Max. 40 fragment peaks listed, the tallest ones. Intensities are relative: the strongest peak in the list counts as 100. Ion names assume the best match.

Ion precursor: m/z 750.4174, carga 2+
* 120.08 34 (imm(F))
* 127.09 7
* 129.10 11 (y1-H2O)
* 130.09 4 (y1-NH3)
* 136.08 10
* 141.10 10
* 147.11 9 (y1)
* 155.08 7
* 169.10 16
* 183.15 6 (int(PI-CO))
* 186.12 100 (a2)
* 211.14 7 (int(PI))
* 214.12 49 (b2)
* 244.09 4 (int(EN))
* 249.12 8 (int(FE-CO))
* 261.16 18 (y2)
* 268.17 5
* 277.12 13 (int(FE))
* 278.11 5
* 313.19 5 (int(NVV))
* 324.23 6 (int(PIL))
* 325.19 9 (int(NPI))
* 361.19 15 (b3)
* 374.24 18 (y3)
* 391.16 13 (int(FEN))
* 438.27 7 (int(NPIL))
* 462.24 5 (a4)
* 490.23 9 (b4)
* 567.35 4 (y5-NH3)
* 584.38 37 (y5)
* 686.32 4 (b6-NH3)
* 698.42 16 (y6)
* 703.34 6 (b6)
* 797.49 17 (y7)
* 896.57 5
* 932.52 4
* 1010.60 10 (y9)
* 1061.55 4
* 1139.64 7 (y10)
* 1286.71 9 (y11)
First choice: NVFENVVNPILNK - 99%
Calculated monoisotopic mass: 1498.8144 Da | Explained intensity: 86% | Bonds covered: 9 of 12 | Protein match: Heat shock protein 110 (hsp-110, Q05036) | Protein positions: 732-744

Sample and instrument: The study covers Caenorhabditis elegans and Homo sapiens. The proteins had been digested by trypsin. The fragmentation method was HCD, and the measurements were made on Q Exactive HF.